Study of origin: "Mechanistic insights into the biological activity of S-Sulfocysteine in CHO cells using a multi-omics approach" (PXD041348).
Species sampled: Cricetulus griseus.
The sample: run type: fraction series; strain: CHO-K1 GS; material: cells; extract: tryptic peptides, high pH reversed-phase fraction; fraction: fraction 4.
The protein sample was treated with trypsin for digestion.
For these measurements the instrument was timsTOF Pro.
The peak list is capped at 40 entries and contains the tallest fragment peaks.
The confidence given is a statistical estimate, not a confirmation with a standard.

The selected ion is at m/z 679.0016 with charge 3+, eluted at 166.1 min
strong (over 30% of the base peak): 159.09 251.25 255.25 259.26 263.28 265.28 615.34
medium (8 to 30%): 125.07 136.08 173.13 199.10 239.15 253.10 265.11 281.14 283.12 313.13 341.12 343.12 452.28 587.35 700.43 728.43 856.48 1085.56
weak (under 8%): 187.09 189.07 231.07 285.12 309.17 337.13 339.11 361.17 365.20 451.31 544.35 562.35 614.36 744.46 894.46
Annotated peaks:
| m/z | ion |
|---|---|
| 452.28 | b(1)+ +(+304.21)-F |
| 615.34 | b(2)+ +Y |
| 728.43 | b(3)+ +I |
| 856.48 | b(4)+ +Q |
| 1085.56 | b(7)+ +GGD |
| 587.35 | a(2)+ |
| 700.43 | a(3)+ |
| 136.08 | imm(Y) |
| 159.09 | imm(W) |
Leading candidate: (+304.21)-FYIQGGDWGSLIC(+57.02)TN (75%); other (25%)
Measured neutral mass: 2033.983 Da